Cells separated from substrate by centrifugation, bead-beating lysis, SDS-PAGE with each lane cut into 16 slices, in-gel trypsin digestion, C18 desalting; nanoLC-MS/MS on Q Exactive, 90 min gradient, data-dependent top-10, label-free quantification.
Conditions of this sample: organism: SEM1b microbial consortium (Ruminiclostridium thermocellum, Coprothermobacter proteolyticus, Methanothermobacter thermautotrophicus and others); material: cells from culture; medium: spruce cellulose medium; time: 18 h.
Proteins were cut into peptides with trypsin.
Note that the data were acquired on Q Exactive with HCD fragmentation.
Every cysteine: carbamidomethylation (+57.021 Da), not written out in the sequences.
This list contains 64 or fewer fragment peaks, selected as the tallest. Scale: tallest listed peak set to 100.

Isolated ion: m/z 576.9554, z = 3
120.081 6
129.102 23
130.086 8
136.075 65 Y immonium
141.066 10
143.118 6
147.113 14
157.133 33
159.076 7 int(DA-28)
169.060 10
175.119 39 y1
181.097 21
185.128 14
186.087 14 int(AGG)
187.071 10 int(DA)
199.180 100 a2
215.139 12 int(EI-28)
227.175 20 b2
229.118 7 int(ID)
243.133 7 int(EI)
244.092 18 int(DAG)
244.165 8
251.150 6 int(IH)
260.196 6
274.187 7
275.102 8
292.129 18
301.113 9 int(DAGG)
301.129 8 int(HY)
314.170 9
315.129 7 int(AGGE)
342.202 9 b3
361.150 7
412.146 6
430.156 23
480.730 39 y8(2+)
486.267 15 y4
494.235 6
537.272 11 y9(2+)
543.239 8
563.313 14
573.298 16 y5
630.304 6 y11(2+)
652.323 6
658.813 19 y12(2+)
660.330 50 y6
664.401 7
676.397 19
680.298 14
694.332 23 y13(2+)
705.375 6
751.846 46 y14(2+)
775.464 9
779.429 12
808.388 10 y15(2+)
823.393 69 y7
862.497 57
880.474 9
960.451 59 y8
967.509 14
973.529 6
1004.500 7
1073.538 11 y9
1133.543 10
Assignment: IIDAGGEIHYSSPVDR
Assignment confidence: almost certain
Mods: none
Precursor mass error: -2.0 ppm
Share of listed intensity explained: 62%
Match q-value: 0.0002
Protein match: Amine oxidase (Cthe_2149, A3DHC3)
Protein's organism: Acetivibrio thermocellus
Precursor neutral mass: 1727.844 Da
Order not shown by the fragments: G6-E7, P13-D15